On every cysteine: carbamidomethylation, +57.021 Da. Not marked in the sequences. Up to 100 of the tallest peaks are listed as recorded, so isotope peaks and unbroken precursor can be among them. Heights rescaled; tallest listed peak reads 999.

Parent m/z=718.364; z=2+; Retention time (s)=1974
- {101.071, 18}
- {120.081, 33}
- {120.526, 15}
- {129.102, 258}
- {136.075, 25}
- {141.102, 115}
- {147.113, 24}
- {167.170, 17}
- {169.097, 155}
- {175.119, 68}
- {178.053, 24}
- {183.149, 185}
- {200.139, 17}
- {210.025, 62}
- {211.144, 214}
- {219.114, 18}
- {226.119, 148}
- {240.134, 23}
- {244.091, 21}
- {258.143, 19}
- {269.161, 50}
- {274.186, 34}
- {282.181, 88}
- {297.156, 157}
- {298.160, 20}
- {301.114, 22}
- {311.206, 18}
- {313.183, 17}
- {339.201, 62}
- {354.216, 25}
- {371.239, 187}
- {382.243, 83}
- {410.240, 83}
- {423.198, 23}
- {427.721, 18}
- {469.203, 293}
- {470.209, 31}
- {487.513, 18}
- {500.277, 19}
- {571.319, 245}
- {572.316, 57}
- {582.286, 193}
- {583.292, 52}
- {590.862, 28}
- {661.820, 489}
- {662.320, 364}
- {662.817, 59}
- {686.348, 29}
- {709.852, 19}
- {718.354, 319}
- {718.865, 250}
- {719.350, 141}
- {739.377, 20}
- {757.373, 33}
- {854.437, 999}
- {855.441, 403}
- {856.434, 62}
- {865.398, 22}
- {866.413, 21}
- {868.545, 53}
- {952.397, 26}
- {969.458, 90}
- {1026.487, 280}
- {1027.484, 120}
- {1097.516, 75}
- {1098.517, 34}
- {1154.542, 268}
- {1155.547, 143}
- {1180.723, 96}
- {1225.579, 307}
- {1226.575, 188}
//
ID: LPAGAGDPADAEPVR 99%
Formula: C61H98N18O22; Calculated mass: 1434.7103 Da
Peak identities:
| m/z | ion |
|---|---|
| 175.119 | y1+ |
| 274.186 | y2+ |
| 371.239 | y3+ |
| 500.277 | y4+ |
| 571.319 | y5+ |
| 686.348 | y6+ |
| 757.373 | y7+ |
| 854.437 | y8+ |
| 427.721 | y8++ |
| 969.458 | y9+ |
| 1026.487 | y10+ |
| 1097.516 | y11+ |
| 1154.542 | y12+ |
| 1225.579 | y13+ |
| 661.820 | y14++ |
| 211.144 | b2+ |
| 282.181 | b3+ |
| 339.201 | b4+ |
| 410.240 | b5+ |
| 582.286 | b7+ |
| 865.398 | b10+ |
| 354.216 | y3-NH3+ |
| 739.377 | y7-H2O+ |
| 183.149 | a2+ |
| 311.206 | a4+ |
| 382.243 | a5+ |
| 709.852 | prec-NH3++ |
| 141.102 | int. PA-CO |
| 169.097 | int. PA |
| 226.119 | int. PAG |
| 244.091 | int. AGD |
| 297.156 | int. PAGA |
| 301.114 | int. GAGD |
| 469.203 | int. PAGAGD |
| 298.160 | int. PAGA 13C |
| 470.209 | int. PAGAGD 13C |
| 583.292 | b7+ 13C |
| 662.320 | y14++ 13C |
| 662.817 | y14++ 13C2 |
| 855.441 | y8+ 13C |
| 1027.484 | y10+ 13C |
| 1098.517 | y11+ 13C |
| 1155.547 | y12+ 13C |
| 1226.575 | y13+ 13C |

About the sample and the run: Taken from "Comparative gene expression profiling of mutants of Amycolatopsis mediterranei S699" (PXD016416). Sample source (organism): Amycolatopsis mediterranei S699. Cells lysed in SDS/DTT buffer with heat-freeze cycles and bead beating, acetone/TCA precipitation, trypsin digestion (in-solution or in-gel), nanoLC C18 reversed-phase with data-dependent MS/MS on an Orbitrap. The sample: material: cells. The enzyme used for digestion was trypsin. The mass spectrometer was Q Exactive.